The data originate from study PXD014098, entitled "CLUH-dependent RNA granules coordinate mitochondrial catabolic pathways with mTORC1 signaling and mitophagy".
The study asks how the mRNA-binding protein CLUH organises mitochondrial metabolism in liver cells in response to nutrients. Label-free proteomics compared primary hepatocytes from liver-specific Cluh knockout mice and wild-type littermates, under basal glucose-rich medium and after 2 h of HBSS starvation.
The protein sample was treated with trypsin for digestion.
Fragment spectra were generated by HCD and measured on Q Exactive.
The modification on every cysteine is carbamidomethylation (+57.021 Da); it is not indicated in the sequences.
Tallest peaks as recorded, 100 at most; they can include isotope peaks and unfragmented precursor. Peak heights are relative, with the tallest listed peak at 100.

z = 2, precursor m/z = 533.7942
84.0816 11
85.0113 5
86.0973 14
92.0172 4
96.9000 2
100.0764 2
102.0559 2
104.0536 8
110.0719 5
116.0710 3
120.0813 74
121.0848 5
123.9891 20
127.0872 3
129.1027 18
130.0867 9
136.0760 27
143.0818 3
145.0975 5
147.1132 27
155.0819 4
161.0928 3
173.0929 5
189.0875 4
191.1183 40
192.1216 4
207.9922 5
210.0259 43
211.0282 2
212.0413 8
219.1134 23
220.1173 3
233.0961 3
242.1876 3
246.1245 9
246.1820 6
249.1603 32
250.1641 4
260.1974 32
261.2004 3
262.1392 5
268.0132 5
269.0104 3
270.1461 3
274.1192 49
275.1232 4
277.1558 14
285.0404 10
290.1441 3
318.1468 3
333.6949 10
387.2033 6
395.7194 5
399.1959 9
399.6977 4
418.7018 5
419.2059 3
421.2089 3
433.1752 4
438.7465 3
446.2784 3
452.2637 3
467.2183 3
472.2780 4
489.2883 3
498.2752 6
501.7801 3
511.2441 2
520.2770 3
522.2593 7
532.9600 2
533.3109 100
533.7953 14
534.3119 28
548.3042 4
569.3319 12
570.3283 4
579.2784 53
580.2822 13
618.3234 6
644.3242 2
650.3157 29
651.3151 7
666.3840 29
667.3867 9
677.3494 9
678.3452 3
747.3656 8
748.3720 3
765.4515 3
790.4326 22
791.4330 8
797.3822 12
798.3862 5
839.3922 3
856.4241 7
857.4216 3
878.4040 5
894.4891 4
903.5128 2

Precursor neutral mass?
Neutral mass: 1065.574 Da; formula: (m/z − 1.00728) × 2.

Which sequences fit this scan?
YLLESKADK
Est. probability: 0.99
Alternative assignments: none close

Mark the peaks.
84.0816 [imm. K-NH3], 86.0973 [imm. L/I], 102.0559 [imm. E], 129.1027 [y1-H2O+], 130.0867 [y1-NH3+], 136.0760 [imm. Y], 147.1132 [y1+], 249.1603 [a2+], 250.1641 [a2+ isotope], 262.1392 [y2+], 277.1558 [b2+], 387.2033 [y7-NH3++], 395.7194 [y7++], 452.2637 [y8++], 533.7953 [p++], 548.3042 [y5+], 677.3494 [y6+], 790.4326 [y7+], 791.4330 [y7+ isotope], 903.5128 [y8+]

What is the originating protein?
Peroxisomal membrane protein 11A (Pex11a, Q9Z211), residues 30 to 38.

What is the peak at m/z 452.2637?
The peak at m/z 452.2637 is the ion y8++, which here means the last 8 residues (LLESKADK), charge 2+.

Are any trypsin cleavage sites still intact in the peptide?
Yes; the enzyme missed 1, after K6.